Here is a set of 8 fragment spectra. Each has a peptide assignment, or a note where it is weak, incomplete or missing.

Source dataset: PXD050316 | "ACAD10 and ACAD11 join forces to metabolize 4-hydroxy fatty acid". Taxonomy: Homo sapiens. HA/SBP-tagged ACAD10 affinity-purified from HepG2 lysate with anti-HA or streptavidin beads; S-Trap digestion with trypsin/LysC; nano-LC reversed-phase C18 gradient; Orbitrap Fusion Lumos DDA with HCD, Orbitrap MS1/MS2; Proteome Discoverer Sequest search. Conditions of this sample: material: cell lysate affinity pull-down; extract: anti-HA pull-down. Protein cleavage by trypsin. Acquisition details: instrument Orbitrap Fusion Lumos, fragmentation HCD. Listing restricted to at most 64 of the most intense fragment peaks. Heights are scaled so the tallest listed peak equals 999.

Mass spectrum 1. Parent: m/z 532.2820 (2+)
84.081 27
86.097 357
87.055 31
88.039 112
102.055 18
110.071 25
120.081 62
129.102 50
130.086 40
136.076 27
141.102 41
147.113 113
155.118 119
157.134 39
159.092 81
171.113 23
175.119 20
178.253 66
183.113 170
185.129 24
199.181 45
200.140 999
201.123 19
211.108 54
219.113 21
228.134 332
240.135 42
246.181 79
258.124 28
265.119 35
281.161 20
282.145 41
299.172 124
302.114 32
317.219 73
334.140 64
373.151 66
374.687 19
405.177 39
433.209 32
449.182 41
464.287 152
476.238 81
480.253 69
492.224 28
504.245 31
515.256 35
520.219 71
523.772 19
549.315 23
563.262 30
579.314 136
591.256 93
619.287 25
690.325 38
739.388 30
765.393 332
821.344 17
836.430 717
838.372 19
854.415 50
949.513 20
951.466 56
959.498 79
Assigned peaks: 147.113 [y1]; 246.181 [y2]; 317.219 [y3]; 464.287 [y4]; 579.314 [y5]; 765.393 [y6]; 836.430 [y7]; 949.513 [y8]; 228.134 [b2]; 299.172 [b3]; 129.102 [y1-H2O]; 130.086 [y1-NH3]; 374.687 [y6-NH3++]; 211.108 [b2-NH3]; 281.161 [b3-H2O]; 282.145 [b3-NH3]; 87.055 [a1]; 200.140 [a2]; 523.772 [precursor-NH3++]; 157.134 [internal LA-CO]; 171.113 [internal AV]; 185.129 [internal LA]; 219.113 [internal FA]; 258.124 [internal AW]; 302.114 [internal WD]; 334.140 [internal DFA]; 373.151 [internal AWD]; 433.209 [internal DFAV]; 449.182 [internal WDF]; 520.219 [internal AWDF]; 84.081 [Imm-K-NH3]; 86.097 [Imm-L/I]; 88.039 [Imm-D]; 120.081 [Imm-F]; 159.092 [Imm-W]
Ranked matches: {"NLAWDFAVK": 0.99}
Elemental formula: C51H74N12O13; Protein: Acyl-CoA dehydrogenase family member 10 (ACAD10, Q6JQN1); Peptide ends: one end was not made by the enzyme

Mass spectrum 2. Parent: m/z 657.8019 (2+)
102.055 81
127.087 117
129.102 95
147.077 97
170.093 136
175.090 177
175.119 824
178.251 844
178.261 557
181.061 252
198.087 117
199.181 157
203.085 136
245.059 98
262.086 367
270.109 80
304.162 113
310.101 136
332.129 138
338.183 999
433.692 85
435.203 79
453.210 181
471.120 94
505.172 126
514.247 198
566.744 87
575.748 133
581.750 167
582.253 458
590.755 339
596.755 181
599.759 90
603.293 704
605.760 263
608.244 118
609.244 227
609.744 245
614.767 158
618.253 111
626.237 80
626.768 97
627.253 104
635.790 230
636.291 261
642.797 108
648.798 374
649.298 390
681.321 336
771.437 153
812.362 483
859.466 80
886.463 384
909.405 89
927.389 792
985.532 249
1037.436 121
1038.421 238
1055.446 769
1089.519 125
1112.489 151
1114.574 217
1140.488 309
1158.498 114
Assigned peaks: 175.119 [y1]; 304.162 [y2]; 435.203 [y3]; 603.293 [y5]; 310.101 [b3]; 1140.488 [b11]; 1112.489 [a11]; 648.798 [precursor-H2O++]; 332.129 [internal AME]; 102.055 [Imm-E]; 649.298 [precursor-H2O++ 13C]
Ranked matches: {"ASETSTIPAMER + a sodium ion in place of a proton (+21.982 Da) (site open)": 0.40}

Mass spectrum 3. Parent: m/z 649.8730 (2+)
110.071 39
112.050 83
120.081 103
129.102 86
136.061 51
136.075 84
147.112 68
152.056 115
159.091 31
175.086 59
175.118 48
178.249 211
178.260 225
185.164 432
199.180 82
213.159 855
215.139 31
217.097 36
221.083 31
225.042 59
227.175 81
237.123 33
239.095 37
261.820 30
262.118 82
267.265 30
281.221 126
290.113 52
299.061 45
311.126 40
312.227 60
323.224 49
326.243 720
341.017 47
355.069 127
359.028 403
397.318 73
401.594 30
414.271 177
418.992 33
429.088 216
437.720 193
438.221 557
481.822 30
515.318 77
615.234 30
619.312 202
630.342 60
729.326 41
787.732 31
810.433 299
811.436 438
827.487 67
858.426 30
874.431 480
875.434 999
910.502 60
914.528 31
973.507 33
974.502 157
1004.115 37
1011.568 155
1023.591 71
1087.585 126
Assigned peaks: 147.112 [y1]; 414.271 [y4]; 515.318 [y5]; 630.342 [y6]; 874.431 [y8]; 437.720 [y8++]; 973.507 [y9]; 213.159 [b2]; 326.243 [b3]; 129.102 [y1-H2O]; 810.433 [y8-CH4SO]; 185.164 [a2]
Ranked matches: {"VLLVPM(ox)DTPGIK": 0.85, "VLLVP(ox)MDTPGIK": 0.10}
Localization is not certain.
Elemental formula: C59H103N13O17S; Protein: Acyl-CoA dehydrogenase family member 10 (ACAD10, Q6JQN1); Peptide ends: one end was not made by the enzyme

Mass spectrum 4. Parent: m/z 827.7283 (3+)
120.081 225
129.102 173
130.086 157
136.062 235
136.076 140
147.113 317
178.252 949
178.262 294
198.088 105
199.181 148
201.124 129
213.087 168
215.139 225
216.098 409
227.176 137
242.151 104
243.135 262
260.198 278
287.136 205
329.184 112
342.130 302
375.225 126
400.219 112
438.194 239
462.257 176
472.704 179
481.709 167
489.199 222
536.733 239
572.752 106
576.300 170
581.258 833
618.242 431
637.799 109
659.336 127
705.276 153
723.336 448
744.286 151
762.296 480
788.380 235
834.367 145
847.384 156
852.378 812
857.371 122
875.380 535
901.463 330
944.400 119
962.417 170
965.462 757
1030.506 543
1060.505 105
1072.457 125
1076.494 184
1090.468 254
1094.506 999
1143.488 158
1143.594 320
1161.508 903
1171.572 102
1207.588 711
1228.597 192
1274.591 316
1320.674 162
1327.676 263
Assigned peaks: 147.113 [y1]; 260.198 [y2]; 375.225 [y3]; 462.257 [y4]; 576.300 [y5]; 723.336 [y6]; 852.378 [y7]; 965.462 [y8]; 1094.506 [y9]; 1207.588 [y10]; 1320.674 [y11]; 213.087 [b2]; 342.130 [b3]; 489.199 [b4]; 618.242 [b5]; 705.276 [b6]; 762.296 [b7]; 875.380 [b8]; 962.417 [b9]; 1090.468 [b10]; 1161.508 [b11]; 1274.591 [b12]; 129.102 [y1-H2O]; 130.086 [y1-NH3]; 659.336 [y6-CH4SO]; 788.380 [y7-CH4SO]; 834.367 [y7-H2O]; 901.463 [y8-CH4SO]; 1030.506 [y9-CH4SO]; 1076.494 [y9-H2O]; 1143.594 [y10-CH4SO]; 744.286 [b7-H2O]; 857.371 [b8-H2O]; 944.400 [b9-H2O]; 1072.457 [b10-H2O]; 1143.488 [b11-H2O]; 847.384 [a8]; 198.088 [internal SQ-H2O]; 199.181 [internal LL-CO]; 201.124 [internal IS]; 215.139 [internal LE-CO]; 216.098 [internal SQ]; 227.176 [internal LL]; 243.135 [internal LE]; 287.136 [internal SQA]; 329.184 [internal ISQ]; 400.219 [internal ISQA]; 120.081 [Imm-F]
Ranked matches: {"PDEFESGISQALLELEM(ox)NSDLK": 0.99}
Elemental formula: C106H169N25O41S; Protein: Small ribosomal subunit protein eS7 (RPS7, P62081)

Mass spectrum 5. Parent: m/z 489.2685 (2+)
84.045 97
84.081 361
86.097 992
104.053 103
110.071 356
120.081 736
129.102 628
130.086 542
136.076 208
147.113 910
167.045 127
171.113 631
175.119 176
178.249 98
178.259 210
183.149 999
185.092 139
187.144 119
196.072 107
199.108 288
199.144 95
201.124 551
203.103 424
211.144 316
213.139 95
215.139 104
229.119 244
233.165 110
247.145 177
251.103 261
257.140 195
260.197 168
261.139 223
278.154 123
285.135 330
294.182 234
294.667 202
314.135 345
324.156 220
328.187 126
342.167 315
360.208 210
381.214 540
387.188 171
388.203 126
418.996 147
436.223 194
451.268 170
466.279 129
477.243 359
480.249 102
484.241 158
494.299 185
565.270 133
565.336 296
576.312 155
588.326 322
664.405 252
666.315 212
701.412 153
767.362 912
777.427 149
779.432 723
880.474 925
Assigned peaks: 147.113 [y1]; 294.182 [y2]; 381.214 [y3]; 494.299 [y4]; 565.336 [y5]; 664.405 [y6]; 779.432 [y7]; 880.474 [y8]; 199.108 [b2]; 314.135 [b3]; 484.241 [b5]; 129.102 [y1-H2O]; 130.086 [y1-NH3]; 171.113 [a2]; 387.188 [internal TDVA]; 84.081 [Imm-K-NH3]; 86.097 [Imm-L/I]; 120.081 [Imm-F]
Ranked matches: {"PTDVAISFK": 0.99}
Elemental formula: C45H72N10O14; Protein: RRP12-like protein (RRP12, Q5JTH9)

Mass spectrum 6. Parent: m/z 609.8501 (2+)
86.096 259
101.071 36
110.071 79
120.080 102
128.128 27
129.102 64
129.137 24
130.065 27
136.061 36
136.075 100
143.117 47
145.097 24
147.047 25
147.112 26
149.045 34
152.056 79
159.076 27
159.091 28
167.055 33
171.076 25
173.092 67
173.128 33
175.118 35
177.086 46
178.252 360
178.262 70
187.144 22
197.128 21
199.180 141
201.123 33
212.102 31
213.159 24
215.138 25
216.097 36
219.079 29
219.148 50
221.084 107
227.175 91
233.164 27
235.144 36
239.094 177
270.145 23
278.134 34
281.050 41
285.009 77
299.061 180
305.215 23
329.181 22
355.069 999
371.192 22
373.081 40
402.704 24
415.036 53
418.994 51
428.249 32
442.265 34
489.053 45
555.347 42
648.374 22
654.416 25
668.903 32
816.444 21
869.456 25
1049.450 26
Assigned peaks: 177.086 [y2]; 278.134 [y3]; 227.175 [b2]; 442.265 [b4]; 555.347 [b5]; 654.416 [b6]; 159.076 [y2-H2O]; 199.180 [a2]; 86.096 [Imm-L/I]; 101.071 [Imm-Q]
Ranked matches: {"LISQIVSSITAS": 0.85}
Elemental formula: C53H95N13O19; Peptide ends: one end was not made by the enzyme

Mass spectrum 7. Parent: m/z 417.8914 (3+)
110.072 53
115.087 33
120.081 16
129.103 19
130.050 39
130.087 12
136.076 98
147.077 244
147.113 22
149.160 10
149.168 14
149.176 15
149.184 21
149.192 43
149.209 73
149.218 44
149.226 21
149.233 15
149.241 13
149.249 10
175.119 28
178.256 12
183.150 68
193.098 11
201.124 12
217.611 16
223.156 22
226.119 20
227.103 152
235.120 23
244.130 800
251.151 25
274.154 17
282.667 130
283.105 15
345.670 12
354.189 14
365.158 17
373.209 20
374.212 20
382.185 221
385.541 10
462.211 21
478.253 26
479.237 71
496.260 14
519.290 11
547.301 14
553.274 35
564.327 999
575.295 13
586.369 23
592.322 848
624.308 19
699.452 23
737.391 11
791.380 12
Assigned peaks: 175.119 [y1]; 553.274 [y5]; 345.670 [y6++]; 791.380 [y7]; 385.541 [y10+++]; 235.120 [b2]; 110.072 [Imm-H]; 120.081 [Imm-F]
Ranked matches: {"PHLITHGFSSR": 0.75}

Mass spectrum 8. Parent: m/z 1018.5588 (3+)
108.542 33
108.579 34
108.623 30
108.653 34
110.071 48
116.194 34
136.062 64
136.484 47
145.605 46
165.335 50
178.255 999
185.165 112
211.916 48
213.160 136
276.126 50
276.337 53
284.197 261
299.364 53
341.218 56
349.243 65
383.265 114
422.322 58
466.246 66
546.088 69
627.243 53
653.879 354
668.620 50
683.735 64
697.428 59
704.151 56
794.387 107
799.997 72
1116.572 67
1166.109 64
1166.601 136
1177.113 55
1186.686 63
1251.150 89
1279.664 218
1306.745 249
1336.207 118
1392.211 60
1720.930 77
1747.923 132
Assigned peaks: 1306.745 [y12]; 653.879 [y12++]; 1720.930 [y16]; 1116.572 [y20++]; 1166.109 [y21++]; 1251.150 [y23++]; 1279.664 [y24++]; 1336.207 [y25++]; 213.160 [b2]; 284.197 [b3]; 383.265 [b4]; 1186.686 [b12]; 1747.923 [b17]; 185.165 [a2]; 341.218 [internal ILN]; 1166.601 [y21++ 13C]
Ranked matches: {"IVAVIGAVVDVQFDEGLPPILNALEVQGR plus a sodium ion in place of a proton (+21.982 Da), site not determined": 0.40}